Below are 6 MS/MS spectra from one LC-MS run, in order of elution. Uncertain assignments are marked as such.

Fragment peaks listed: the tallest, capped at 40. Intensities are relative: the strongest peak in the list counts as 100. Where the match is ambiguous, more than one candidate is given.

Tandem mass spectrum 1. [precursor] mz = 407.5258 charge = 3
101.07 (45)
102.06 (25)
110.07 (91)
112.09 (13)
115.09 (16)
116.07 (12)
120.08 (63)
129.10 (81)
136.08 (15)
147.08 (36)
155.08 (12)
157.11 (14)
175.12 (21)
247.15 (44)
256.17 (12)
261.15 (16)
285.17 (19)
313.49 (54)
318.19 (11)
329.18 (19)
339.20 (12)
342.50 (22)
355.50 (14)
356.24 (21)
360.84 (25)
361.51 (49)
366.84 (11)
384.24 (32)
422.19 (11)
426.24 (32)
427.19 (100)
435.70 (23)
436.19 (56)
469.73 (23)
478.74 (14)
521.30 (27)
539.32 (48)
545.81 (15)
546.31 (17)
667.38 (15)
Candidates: none found
Observed mass: 1219.556 Da

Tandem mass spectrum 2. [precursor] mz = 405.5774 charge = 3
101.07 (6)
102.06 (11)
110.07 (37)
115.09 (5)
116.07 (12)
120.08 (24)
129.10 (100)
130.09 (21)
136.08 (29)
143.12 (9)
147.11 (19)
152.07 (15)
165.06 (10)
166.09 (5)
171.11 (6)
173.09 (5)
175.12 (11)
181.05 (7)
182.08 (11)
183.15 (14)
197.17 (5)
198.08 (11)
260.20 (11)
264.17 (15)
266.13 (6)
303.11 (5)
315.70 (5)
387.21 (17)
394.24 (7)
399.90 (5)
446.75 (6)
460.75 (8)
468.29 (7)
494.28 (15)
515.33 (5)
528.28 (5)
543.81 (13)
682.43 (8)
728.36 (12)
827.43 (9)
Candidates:
1. KVAELREELK (confidence 95%)
Mods: none
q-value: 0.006
Observed mass: 1213.710 Da
Residues the ladder does not order: A3-E4, L5-E8
Marked peaks: 102.06 is imm(E) | 129.10 is y1-H2O | 130.09 is y1-NH3 | 147.11 is y1 | 260.20 is y2 | 394.24 is y6^2+ | 399.90 is precursor-NH3^3+ | 494.28 is y8^2+ | 543.81 is y9^2+

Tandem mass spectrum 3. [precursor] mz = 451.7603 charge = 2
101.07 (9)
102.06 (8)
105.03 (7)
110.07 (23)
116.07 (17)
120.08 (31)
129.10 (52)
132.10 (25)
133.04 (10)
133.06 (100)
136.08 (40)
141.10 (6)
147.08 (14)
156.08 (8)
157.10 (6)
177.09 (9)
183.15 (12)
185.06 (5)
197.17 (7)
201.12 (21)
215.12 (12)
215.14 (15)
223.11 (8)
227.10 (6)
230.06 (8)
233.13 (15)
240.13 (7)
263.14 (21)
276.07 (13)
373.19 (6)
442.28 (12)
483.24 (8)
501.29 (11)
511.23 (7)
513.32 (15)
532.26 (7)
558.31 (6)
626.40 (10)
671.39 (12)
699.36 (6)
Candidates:
1. KQMIIGVN (confidence 80%)
Observed mass: 901.506 Da
Marked peaks: 101.07 is imm(Q) | 133.06 is y1 | 240.13 is b2-NH3 | 373.19 is internal-QMI | 501.29 is b4 | 671.39 is b6

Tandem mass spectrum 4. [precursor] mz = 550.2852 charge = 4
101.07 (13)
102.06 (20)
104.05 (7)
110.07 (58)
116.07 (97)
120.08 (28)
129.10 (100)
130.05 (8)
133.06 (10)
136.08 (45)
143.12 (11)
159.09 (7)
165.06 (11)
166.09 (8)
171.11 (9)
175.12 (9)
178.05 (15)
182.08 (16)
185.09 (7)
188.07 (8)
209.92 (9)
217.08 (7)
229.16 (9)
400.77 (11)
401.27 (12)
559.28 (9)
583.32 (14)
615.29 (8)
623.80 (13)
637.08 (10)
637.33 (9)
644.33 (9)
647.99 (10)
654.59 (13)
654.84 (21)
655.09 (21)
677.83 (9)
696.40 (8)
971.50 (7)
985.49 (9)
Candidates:
1. KTLRC[Carbamidomethyl]DASGQEIMVRSHLP (confidence 60%)
Observed mass: 2197.112 Da
Marked peaks: 101.07 is imm(Q) | 102.06 is imm(E) | 104.05 is imm(M) | 110.07 is imm(H) | 116.07 is y1 | 229.16 is y2 | 559.28 is b10^2+ | 615.29 is b11-NH3^2+ | 623.80 is b11^2+ | 985.49 is b17^2+

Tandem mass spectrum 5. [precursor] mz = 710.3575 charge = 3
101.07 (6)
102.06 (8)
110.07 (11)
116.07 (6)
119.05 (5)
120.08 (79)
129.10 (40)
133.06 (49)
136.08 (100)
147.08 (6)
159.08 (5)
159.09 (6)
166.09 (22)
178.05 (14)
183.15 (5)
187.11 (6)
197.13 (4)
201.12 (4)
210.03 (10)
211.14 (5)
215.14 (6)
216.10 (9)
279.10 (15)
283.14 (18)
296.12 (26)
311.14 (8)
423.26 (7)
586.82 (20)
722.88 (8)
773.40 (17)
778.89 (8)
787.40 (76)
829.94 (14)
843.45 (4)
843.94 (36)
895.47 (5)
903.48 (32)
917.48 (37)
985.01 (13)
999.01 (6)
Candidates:
1. KFVRWRSPDTGNEIFYN (confidence 90%)
Mods: none
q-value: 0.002
Observed mass: 2128.051 Da
Residues the ladder does not order: K1-D9, T10-N12
Marked peaks: 102.06 is imm(E) | 120.08 is imm(F) | 133.06 is y1 | 136.08 is imm(Y) | 159.08 is internal-TG | 159.09 is imm(W) | 279.10 is y2-NH3 | 283.14 is internal-FY-CO | 296.12 is y2 | 311.14 is internal-FY | 586.82 is b9^2+ | 722.88 is b12^2+ | 778.89 is b13-NH3^2+ | 787.40 is b13^2+ | 843.94 is b14^2+ | 917.48 is b15^2+ | 999.01 is b16^2+

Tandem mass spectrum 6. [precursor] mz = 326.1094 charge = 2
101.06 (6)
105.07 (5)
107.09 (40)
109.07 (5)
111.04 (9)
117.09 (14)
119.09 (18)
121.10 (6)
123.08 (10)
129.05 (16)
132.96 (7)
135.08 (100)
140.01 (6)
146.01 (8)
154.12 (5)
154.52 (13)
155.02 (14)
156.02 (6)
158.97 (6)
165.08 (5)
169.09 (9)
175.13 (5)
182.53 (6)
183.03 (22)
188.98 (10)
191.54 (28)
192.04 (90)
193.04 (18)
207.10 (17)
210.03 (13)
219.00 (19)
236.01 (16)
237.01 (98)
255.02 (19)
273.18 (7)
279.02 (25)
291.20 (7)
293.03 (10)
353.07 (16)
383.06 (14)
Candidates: unknown
Observed mass: 650.204 Da

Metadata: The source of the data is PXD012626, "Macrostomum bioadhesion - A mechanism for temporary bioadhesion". The sample is from Macrostomum lignano. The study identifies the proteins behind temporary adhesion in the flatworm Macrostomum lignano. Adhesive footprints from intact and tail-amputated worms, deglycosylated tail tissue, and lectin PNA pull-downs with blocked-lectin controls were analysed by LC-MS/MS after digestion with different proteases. The sample: strain: DV1; material: tail tissue; extract: deglycosylated. Digest: Lys-N. Fragment spectra were generated by HCD and measured on Q Exactive.